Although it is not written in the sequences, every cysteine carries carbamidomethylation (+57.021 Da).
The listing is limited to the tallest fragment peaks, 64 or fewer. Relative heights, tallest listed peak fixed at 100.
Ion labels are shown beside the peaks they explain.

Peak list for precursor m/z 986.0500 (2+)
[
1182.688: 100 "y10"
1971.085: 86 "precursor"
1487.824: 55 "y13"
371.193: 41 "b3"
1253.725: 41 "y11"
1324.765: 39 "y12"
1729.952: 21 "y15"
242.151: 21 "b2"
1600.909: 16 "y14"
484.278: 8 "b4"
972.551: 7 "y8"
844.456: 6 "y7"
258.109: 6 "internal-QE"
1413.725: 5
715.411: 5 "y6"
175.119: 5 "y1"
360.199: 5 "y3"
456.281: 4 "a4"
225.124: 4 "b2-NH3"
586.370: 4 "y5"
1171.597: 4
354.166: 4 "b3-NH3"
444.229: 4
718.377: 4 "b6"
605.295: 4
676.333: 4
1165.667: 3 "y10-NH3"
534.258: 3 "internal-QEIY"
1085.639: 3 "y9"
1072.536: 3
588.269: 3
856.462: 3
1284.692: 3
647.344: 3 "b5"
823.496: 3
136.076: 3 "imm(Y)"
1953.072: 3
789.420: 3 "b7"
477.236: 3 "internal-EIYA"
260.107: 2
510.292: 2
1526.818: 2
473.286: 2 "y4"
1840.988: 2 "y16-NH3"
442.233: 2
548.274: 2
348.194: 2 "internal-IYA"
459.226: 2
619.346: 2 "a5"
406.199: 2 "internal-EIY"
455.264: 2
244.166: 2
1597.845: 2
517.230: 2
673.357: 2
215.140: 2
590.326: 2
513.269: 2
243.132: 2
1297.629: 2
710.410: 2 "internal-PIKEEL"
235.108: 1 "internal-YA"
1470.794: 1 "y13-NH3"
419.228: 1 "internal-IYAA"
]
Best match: LQEIYAAPIKEELIGQR
Certainty: 0.99
Next best: nothing close
Modifications: none
Calculated mass: 1970.0837 Da
Precursor mass error: +0.9 ppm
Matched intensity: 88%
Bond coverage: 14 of 16
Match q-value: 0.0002
Source protein: Oxidoreductase (SRIMR7_22680, A0ABY3Z624)
Location: 107-123
Species: Streptomyces rimosus
Order not shown by the fragments: L1-Q2, G15-Q16

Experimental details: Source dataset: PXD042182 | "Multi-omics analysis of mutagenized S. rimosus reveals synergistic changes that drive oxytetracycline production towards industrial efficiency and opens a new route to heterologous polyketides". This sample is of Streptomyces rimosus subsp. rimosus origin. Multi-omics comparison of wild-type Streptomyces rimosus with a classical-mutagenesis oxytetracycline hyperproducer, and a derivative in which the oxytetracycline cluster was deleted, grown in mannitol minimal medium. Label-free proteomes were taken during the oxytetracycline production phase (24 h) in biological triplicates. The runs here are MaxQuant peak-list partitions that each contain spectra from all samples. Recorded for this sample: material: cells. Protease: trypsin. Data acquired on Q Exactive HF. Fragments with a clear isotope pattern were recalculated as singly charged ions.